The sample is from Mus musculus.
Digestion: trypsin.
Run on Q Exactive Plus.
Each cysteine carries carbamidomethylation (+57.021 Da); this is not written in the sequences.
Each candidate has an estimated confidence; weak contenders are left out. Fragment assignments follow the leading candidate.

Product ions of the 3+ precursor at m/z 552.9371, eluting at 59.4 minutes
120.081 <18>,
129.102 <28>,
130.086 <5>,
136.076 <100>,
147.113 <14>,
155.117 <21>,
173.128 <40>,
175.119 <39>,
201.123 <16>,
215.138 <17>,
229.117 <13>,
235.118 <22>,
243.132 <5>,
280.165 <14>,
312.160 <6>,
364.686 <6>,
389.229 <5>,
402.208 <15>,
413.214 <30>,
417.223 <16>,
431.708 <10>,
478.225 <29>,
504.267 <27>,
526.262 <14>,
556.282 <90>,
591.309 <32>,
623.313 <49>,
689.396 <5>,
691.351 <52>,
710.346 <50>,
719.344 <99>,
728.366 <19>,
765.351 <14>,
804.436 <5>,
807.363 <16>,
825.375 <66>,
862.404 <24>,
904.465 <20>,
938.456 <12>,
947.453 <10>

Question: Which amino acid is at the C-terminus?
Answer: The residue is arginine (R).

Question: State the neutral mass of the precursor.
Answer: 1655.789 Da, i.e. (m/z − 1.00728) × 3.

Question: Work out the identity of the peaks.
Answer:
  175.119 y1 +R
  526.262 y4 +TYS
  623.313 y5 +P
  312.160 y5²⁺
  710.346 y6 +S
  825.375 y7 +D
  938.456 y8 +I
  402.208 b4
  556.282 b6 +PG
  719.344 b7 +Y
  947.453 b9 +ID
  807.363 y7-H2O
  691.351 a7
  201.123 int. ID-CO
  229.117 int. ID
  136.076 imm Y

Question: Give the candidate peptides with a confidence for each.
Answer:
#1 RASSPGYIDSPTYSR (prob. 99%)

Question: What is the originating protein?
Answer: Actin-binding LIM protein 3 (Ablim3, Q69ZX8), residues 370 to 384.

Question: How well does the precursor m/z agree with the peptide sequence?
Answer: Taking 552.9374 as the calculated m/z, the error equals -0.5 ppm.

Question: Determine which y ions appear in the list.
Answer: y1, y4, y5, y6, y7 and y8.